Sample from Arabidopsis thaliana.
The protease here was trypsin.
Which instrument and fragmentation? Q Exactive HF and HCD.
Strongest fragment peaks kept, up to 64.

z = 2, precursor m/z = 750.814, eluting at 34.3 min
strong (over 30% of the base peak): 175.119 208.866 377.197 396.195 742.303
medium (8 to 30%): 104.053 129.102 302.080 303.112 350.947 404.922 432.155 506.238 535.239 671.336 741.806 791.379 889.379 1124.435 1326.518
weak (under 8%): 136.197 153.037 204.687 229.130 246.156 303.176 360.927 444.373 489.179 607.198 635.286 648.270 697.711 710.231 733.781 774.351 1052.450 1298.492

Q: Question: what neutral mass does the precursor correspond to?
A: 1499.613 Da, found by subtracting 1.00728 from the m/z and multiplying the difference by 2.

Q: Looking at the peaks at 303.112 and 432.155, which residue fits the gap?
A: A gap of 129.043 fits glutamate (E), residue mass 129.043.

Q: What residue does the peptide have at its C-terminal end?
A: That is arginine (R).

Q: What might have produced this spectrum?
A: {"MGNEYDREEMAR": "high"}

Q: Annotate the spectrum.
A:
396.195 → y6++
175.119 → y1+
377.197 → y3+
742.303 → precursor-NH3++
535.239 → y8++
791.379 → y6+
1124.435 → b9+
506.238 → y4+
104.053 → immonium M
1326.518 → b11+
889.379 → y7-NH3+
303.112 → b3+
741.806 → precursor-H2O++
432.155 → b4+
635.286 → y5+
648.270 → y10-NH3++
1052.450 → y8-NH3+
774.351 → y6-NH3+
246.156 → y2+
229.130 → y2-NH3+

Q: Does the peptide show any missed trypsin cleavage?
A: 1 missed, following R7.

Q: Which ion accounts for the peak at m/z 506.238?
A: The peak at m/z 506.238 comes from y4+, that is, the last 4 residues (EMAR), charge 1+.